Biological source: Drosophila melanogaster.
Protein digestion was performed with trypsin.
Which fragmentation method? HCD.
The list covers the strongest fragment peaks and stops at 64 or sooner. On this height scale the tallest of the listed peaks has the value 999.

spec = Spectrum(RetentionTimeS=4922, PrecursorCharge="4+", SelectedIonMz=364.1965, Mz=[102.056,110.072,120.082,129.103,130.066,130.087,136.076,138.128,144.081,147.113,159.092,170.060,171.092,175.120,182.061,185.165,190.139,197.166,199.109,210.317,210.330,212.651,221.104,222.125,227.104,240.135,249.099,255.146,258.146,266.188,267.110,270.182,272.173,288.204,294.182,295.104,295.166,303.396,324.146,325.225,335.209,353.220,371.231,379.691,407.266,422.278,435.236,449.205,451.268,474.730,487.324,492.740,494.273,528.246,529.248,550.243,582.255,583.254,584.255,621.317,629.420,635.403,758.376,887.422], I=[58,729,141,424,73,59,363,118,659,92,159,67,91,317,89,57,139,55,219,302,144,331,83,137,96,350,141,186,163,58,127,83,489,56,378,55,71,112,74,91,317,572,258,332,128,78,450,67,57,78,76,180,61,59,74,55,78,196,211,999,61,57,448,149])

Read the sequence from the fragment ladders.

The precursor ion (m/z 364.1965, charge 4+) has a neutral mass of 1452.757 Da.

From the C-terminus, the y series, with water plus one proton (19.018) as its origin:
y1 175.120: +156.102 = R
y2 272.173: +97.053 = P
y3 435.236: +163.063 = Y
y4 621.317: +186.081 = W
y5 758.376: +137.059 = H
y6 887.422: +129.046 = E
From the last y ion up to MH+: 566.34 = residues left unassigned

b ladder, read from the N-terminal end, beginning with a proton (1.007):
b2 258.146: +257.139 = possibly E + K, or R + T
b3 371.231: +113.085 = L/I

Across the two ladders, b 371.231 to the complement of y 887.422: 196.12 = possibly P + V

What the steps support is [gap 257.139]L[gap 196.12]EHWYPR; they leave the rest open. L = Leu or Ile.

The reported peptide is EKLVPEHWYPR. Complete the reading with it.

257.139: EK, 257.138 by calculation
196.12: VP, 196.121 by calculation
Peptide mass: 1452.751 Da (calculated).

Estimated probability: 99%
Fragment annotation: y1 at 175.120, y2 at 272.173, y3 at 435.236, y4 at 621.317, y5 at 758.376, y5(2+) at 379.691, y6 at 887.422, y7(2+) at 492.740, b2 at 258.146, b3 at 371.231, y2-NH3 at 255.146, b2-H2O at 240.135, b3-H2O at 353.220, a1 at 102.056, int PE-CO at 199.109, int PE at 227.104, int EH-H2O at 249.099, int EH at 267.110, int HW at 324.146, int PEHW at 550.243, immonium H at 110.072, immonium Y at 136.076, immonium W at 159.092